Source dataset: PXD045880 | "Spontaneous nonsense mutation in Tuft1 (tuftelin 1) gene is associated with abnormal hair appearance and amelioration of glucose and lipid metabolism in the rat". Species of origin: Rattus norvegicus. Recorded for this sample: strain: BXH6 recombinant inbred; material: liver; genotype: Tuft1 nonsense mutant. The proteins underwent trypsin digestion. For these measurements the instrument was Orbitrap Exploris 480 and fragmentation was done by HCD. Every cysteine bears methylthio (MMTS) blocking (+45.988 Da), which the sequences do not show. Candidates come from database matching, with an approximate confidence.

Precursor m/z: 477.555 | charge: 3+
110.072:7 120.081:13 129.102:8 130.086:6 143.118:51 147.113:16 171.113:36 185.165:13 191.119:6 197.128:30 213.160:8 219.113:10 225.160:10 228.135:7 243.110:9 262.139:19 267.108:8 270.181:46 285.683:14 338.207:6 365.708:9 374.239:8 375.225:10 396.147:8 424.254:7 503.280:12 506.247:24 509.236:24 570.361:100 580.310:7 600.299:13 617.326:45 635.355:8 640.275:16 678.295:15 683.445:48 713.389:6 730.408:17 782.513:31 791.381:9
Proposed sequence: HEELMLGDPCLK
Conf.: very high, 99%
Molecular formula: C60H99N15O19S3
Share of listed intensity explained: 19%
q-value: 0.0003
Precursor neutral mass: 1429.643 Da
Annotated peaks: 110.07 (imm(H)), 129.10 (y1-H2O), 130.09 (y1-NH3), 147.11 (y1), 267.11 (b2), 396.15 (b3), 506.25 (y4), 509.24 (b4), 640.28 (b5), 678.30 (y6), 791.38 (y7)
Likely also present: GLVLPVGGIK, charge 2, m/z 476.81; its peaks: 171.11 (b2), 270.18 (b3), 374.24 (y4), 570.36 (y6), 683.45 (y7), 782.51 (y8)